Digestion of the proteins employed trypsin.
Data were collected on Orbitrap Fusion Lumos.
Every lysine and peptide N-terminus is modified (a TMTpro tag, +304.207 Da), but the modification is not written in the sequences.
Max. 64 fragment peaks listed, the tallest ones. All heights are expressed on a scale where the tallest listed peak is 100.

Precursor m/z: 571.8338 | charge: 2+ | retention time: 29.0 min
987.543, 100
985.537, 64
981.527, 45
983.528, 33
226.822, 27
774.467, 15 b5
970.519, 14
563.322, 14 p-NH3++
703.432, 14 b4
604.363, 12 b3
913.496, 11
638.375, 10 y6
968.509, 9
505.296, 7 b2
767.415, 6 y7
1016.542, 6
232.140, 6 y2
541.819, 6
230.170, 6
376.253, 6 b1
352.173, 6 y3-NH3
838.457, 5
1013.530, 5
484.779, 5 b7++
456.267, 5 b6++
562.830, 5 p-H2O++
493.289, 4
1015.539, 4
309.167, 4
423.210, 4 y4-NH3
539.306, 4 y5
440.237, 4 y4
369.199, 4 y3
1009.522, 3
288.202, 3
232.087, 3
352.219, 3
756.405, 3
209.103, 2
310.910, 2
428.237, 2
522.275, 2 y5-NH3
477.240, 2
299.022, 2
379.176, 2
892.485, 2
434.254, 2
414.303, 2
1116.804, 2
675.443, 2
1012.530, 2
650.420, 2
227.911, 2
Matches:
1. AEVVAHGR: 99%
Modified residues: only the fixed ones | Matched intensity: 25% | Observed mass: 1141.653 Da | Order not fixed by the main ion series: none